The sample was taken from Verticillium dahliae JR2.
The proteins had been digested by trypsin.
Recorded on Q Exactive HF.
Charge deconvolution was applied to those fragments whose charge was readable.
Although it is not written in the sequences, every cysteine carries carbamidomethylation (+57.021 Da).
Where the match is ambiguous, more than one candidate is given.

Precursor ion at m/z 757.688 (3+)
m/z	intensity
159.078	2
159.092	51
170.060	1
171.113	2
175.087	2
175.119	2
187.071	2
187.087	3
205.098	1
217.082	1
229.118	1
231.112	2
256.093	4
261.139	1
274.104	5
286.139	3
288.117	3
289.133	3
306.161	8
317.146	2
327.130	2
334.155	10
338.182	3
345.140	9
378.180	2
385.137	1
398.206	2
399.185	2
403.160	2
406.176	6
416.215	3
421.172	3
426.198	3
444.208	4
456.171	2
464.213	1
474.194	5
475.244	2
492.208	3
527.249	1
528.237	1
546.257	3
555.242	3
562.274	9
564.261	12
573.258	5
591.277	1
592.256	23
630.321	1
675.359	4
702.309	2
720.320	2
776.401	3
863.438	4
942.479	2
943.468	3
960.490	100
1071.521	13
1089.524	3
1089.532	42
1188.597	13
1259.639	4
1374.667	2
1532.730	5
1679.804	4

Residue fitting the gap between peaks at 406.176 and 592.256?
The difference is 186.080, which corresponds to tryptophan (W), residue mass 186.079.

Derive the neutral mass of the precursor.
Subtract 1.00728 from the m/z and multiply the result by 3: 2270.042 Da.

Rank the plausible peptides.
1) [-17.0265]-QFFWFGTDAVEPSTLSHYR (confidence 99%)

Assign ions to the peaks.
159.078: int(GT) | 159.092: imm. W | 171.113: int(AV) | 175.119: y(1) | 187.071: int(DA) | 205.098: int(FG) | 217.082: int(TD) | 229.118: int(VE) | 231.112: a(2) | 256.093: int(GTD-18) | 274.104: int(GTD) | 286.139: int(DAV) | 288.117: int(TDA) | 306.161: int(FW-28) | 334.155: int(FW) | 338.182: y(2) | 345.140: int(GTDA) | 378.180: a(3) | 406.176: b(3) | 421.172: int(FGTD) | 475.244: y(3) | 562.274: y(4) | 564.261: a(4) | 592.256: b(4) | 630.321: y(11)^2+ | 675.359: y(5) | 776.401: y(6) | 863.438: y(7) | 942.479: y(8)-18 | 943.468: y(8)-17 | 960.490: y(8) | 1071.521: y(9)-18 | 1089.532: y(9) | 1188.597: y(10) | 1259.639: y(11) | 1374.667: y(12) | 1532.730: y(14) | 1679.804: y(15)

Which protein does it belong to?
Meiotic expression up-regulated protein 6 PH domain-containing protein (VDGE_06856, A0A444S836), residues 105 to 123 (shared; other genes: 1).